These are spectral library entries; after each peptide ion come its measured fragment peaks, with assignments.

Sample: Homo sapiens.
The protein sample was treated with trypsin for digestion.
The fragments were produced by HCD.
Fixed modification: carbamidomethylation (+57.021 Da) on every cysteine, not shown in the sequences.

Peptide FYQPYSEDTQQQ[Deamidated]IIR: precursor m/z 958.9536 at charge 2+
[1478.710]=999 <y12>
[283.144]=254 <a2>
[1218.591]=210 <y10>
[739.857]=188 <y12++>
[794.883]=187 <y13-H2O++>
[887.497]=149 <y7>
[311.139]=117 <b2>
[1381.658]=103 <y11>
[439.198]=102 <b3>
[1002.523]=101 <y8>
[786.344]=85 <b6>
[1131.557]=76 <y9>
[256.092]=76
[1571.719]=74
[786.873]=69
[1187.544]=61
[1058.501]=54
[820.394]=51
[936.928]=50
[401.287]=49 <y3>
[821.891]=47
[292.129]=43 <internal YQ>
[731.357]=26
[402.214]=25
[949.926]=22
[261.123]=22 <internal PY>
[1267.621]=21
[658.386]=21 <y5>
[1589.714]=21
[888.489]=20
[530.334]=19 <y4>
[1461.692]=18 <y12-NH3>
[233.129]=18 <internal PY-CO>
[687.814]=17
[702.393]=16
[787.364]=16
[288.204]=16 <y2>
[1280.338]=15
[687.312]=15
[459.189]=14
[328.554]=14
[344.166]=13
[491.441]=12
[372.153]=11
[181.098]=11
[241.114]=11
[201.122]=10
Confidence in the match: 0.90
Could also be: FYQPYSEDTQQ[Deamidated]QIIR (prob. 0.05)

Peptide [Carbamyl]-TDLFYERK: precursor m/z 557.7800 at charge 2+
[742.390]=999 <y5>
[595.320]=748 <y4>
[242.078]=605 <b2-H2O>
[129.103]=603 <y1-H2O>
[120.081]=447 <F immonium>
[136.076]=429 <Y immonium>
[201.124]=370
[147.113]=366 <y1>
[244.166]=306
[110.072]=294
[614.288]=272
[173.129]=268
[970.502]=268 <y7>
[855.473]=251 <y6>
[133.043]=245
[127.051]=237
[471.293]=222
[432.258]=215 <y3>
[175.119]=214
[215.078]=210
[303.215]=200 <y2>
[373.172]=200 <b3>
[333.156]=193
[130.087]=191 <y1-NH3>
[499.287]=185
[215.139]=180
[212.103]=172
[217.082]=169
[467.225]=168
[145.061]=164 <b1>
[328.162]=163
[674.372]=159
[359.208]=155
[157.134]=149
[187.144]=147
[229.119]=145
[345.175]=139 <a3>
[300.166]=138
[454.980]=126
[454.300]=121
[373.210]=118
[260.197]=115
[787.455]=113
[283.142]=75
[276.135]=75
[122.109]=74
[330.167]=73
[172.072]=71
[260.088]=70 <b2>
[226.155]=70
[343.162]=67
[233.165]=64
[183.113]=64
[197.129]=62
[171.077]=58
[199.072]=56
[211.144]=56
[183.149]=56
[199.181]=52
[900.499]=51
[232.076]=51
[316.131]=50
[235.145]=49
[115.087]=49
[842.414]=47
[116.017]=46
[130.066]=45
[146.060]=45
[520.254]=45
[357.248]=44
[277.116]=43
[165.103]=43
[189.087]=43
[647.635]=43
[376.184]=42
[441.246]=42
[228.135]=42
[561.292]=41
[292.177]=41
[200.140]=41
[226.120]=41
[331.200]=40
[185.166]=40
[227.104]=39
[141.103]=39
[311.137]=39
[709.445]=38
[227.177]=38
[258.145]=38
[127.087]=37
[157.098]=37
[444.188]=37
[265.118]=36
[854.460]=36
[129.067]=36
[344.072]=36
[727.372]=35
[213.160]=35
[166.088]=35
[578.297]=35 <y4-NH3>
Confidence in the match: 0.99